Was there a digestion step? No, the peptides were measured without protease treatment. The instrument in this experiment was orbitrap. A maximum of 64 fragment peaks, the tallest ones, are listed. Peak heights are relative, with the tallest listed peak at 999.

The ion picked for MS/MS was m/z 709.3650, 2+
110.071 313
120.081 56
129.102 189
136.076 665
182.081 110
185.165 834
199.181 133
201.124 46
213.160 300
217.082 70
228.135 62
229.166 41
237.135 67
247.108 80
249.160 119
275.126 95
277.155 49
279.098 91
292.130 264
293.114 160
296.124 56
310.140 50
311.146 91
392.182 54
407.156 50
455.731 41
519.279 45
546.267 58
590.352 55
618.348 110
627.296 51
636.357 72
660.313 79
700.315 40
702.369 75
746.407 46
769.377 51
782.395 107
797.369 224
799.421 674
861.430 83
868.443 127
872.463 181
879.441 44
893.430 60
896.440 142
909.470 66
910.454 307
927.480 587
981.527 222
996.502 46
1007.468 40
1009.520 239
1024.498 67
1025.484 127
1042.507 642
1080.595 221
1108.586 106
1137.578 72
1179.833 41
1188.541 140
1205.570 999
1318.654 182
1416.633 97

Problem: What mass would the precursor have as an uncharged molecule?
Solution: 1416.715 Da, the result of (m/z minus 1.00728) times 2.

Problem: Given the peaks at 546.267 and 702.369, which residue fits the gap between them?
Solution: The observed gap, 156.102, agrees with the residue mass of arginine (R), 156.101.

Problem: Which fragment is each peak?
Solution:
* 182.081 = y1 +Y
* 310.140 = y2 +Q
* 546.267 = y4 +HV
* 702.369 = y5 +R
* 799.421 = y6 +P
* 927.480 = y7 +Q
* 1042.507 = y8 +D
* 1205.570 = y9 +Y
* 1318.654 = y10 +L
* 213.160 = b2 +VL
* 872.463 = b7
* 1009.520 = b8 +H
* 1108.586 = b9 +V
* 292.130 = y2-H2O
* 293.114 = y2-NH3
* 392.182 = y3-NH3
* 782.395 = y6-NH3
* 910.454 = y7-NH3
* 455.731 = y7-NH3²⁺
* 1024.498 = y8-H2O
* 1025.484 = y8-NH3
* 1188.541 = y9-NH3
* 185.165 = a2
* 981.527 = a8
* 1080.595 = a9
* 228.135 = int. VQ
* 237.135 = int. HV
* 249.160 = int. LY-CO
* 277.155 = int. LY
* 279.098 = int. YD
* 407.156 = int. YDQ
* 519.279 = int. QPRH
* 618.348 = int. PRHVQ
* 110.071 = immonium H
* 136.076 = immonium Y

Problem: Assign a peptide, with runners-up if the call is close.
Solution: {"VLYDQPRHVQY": 0.99}

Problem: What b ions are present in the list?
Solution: b2, b7, b8 and b9.